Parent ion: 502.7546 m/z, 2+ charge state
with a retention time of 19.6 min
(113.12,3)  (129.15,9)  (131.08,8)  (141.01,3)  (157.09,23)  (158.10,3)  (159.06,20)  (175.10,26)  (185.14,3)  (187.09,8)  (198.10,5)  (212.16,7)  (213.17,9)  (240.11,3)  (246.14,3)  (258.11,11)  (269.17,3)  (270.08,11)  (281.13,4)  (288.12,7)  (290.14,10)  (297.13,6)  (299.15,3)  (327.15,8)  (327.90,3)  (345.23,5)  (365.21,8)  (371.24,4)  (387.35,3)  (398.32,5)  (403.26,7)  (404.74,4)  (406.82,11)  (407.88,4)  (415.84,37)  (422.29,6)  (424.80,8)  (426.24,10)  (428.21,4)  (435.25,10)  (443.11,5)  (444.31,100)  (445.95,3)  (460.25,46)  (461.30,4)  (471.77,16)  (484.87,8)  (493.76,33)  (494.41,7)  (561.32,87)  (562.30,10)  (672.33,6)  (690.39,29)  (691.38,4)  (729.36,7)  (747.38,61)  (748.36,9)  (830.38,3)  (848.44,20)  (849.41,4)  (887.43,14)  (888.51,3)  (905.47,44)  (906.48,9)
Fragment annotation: y1 +R = 175.10; y2 +D = 290.14; y3 +L = 403.26; y4 +G = 460.25; y5 +T = 561.32; y5(2+) = 281.13; y6 +E = 690.39; y7 +G = 747.38; y8 +T = 848.44; y8(2+) = 424.80; y9 +G = 905.47; b2 +VG = 157.09; b3 +T = 258.11; b5 +GE = 444.31; y6-H2O = 672.33; y7-H2O = 729.36; y7-H2O(2+) = 365.21; y8-H2O(2+) = 415.84; y9-H2O = 887.43; b3-H2O = 240.11; b4-H2O = 297.13; b5-H2O = 426.24; a2 = 129.15; p-H2O(2+) = 493.76; y4 M+1 = 461.30; y5 M+1 = 562.30; y6 M+1 = 691.38; y7 M+1 = 748.36; y8 M+1 = 849.41; y9 M+1 = 906.48
Leading candidate: VGTGETGLDR
Certainty: confident, 99%
Explained intensity: 75% | Cleavages seen: 9 of 9 | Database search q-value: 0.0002 | Neutral mass: 1003.495 Da

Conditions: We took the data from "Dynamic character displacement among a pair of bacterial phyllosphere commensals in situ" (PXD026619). The study covers Rhizobium sp. Leaf68 and Sphingomonas sp. Leaf257. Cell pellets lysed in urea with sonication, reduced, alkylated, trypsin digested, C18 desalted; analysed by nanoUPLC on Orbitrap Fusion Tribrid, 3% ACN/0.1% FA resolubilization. The digesting enzyme was trypsin. Tandem mass spectra were obtained on Orbitrap Fusion by means of HCD fragmentation. Low-resolution MS/MS; allow 0.5 m/z on fragment masses.